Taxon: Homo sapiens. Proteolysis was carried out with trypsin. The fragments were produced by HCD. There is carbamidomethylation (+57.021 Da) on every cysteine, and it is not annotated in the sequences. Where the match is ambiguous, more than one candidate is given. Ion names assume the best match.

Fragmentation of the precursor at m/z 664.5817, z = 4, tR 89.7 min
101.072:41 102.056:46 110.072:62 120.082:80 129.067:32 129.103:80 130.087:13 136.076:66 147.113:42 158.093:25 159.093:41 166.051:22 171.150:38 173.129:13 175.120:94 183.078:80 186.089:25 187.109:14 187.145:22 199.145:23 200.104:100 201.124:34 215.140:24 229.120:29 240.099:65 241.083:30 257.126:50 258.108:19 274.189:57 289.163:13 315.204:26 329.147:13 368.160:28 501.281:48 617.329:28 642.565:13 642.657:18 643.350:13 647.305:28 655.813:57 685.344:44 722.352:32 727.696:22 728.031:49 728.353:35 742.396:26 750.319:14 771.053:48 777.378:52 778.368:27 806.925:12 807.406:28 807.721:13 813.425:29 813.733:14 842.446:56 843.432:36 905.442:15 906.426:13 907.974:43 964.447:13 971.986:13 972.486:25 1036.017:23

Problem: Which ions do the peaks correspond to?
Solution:
| m/z | ion |
|---|---|
| 175.12 | y(1) |
| 274.19 | y(2) |
| 777.38 | y(7) |
| 905.44 | y(8) |
| 617.33 | y(11)++ |
| 742.40 | y(13)++ |
| 806.93 | y(14)++ |
| 842.45 | y(15)++ |
| 907.97 | y(16)++ |
| 971.99 | y(17)++ |
| 1036.02 | y(18)++ |
| 200.10 | b(2) |
| 329.15 | b(3) |
| 158.09 | y(1)-NH3 |
| 183.08 | b(2)-NH3 |
| 101.07 | immonium Q |
| 102.06 | immonium E |
| 110.07 | immonium H |
| 972.49 | y(17)++ iso1 |

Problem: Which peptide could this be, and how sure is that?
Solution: AQEQQQQMAELHSKLQSSEAEVR
P(correct): 99%

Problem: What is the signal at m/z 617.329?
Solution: Peak m/z 617.329 -> y(11)++: the last 11 residues (SKLQSSEAEVR), charge 2+.

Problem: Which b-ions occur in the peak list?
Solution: b2 and b3.

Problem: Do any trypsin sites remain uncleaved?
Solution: Count: 1. Location: after K14.

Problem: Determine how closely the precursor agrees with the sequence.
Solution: The calculated m/z comes out at 664.5752, for an error of +9.7 ppm.